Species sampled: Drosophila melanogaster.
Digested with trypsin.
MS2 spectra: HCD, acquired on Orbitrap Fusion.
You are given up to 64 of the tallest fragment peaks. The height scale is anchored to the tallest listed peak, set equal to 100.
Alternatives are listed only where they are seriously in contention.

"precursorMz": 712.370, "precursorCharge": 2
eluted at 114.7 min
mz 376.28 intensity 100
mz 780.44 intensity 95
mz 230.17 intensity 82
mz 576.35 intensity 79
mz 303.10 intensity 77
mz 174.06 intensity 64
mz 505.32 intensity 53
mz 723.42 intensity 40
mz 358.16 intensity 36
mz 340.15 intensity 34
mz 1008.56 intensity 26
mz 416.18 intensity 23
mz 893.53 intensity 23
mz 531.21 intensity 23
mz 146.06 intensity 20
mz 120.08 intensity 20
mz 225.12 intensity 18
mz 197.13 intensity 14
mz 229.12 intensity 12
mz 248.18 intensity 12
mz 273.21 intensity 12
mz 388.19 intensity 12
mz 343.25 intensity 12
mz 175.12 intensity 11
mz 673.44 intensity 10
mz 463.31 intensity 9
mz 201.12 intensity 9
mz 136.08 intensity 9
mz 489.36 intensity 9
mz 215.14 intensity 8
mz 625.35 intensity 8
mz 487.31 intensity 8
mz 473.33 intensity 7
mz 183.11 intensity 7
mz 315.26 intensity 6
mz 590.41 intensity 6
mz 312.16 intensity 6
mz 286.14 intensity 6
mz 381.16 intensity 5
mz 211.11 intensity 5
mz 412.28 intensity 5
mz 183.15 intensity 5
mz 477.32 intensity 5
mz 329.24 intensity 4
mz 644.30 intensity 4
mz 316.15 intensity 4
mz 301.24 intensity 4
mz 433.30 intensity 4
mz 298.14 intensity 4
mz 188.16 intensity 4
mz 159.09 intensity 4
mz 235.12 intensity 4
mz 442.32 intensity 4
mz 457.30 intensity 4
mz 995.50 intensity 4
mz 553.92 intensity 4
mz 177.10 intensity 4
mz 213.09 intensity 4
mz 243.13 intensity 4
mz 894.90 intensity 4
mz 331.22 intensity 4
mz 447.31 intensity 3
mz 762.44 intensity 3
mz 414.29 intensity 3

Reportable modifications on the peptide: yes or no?
Yes: acetylation on the N-terminus and a TMT 6/10/11-plex tag on K10.

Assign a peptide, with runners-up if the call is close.
#1 [+42.0106]-MEIDLGFAEK[+229.1629] (0.99)

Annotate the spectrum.
* 376.28 = y1
* 780.44 = y5
* 230.17 = intact tag
* 576.35 = y3
* 303.10 = b2
* 174.06 = b1
* 505.32 = y2
* 723.42 = y4
* 358.16 = internal-EID
* 340.15 = internal-EID-H2O
* 1008.56 = y7
* 416.18 = b3
* 893.53 = y6
* 531.21 = b4
* 146.06 = a1
* 120.08 = imm(F)
* 225.12 = internal-EI-H2O
* 229.12 = internal-ID
* 388.19 = a3
* 201.12 = internal-ID-CO
* 215.14 = internal-EI-CO
* 487.31 = y2-H2O
* 286.14 = internal-DLG
* 644.30 = b5
* 243.13 = internal-EI
* 762.44 = y5-H2O

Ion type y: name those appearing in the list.
y1, y2, y3, y4, y5, y6 and y7.

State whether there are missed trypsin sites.
No, none.

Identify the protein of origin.
FI09725p (Zfrp8-RA, B5RJG8), residues 4 to 13 (not unique: other genes encoding it, 1).

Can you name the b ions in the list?
b1, b2, b3, b4 and b5.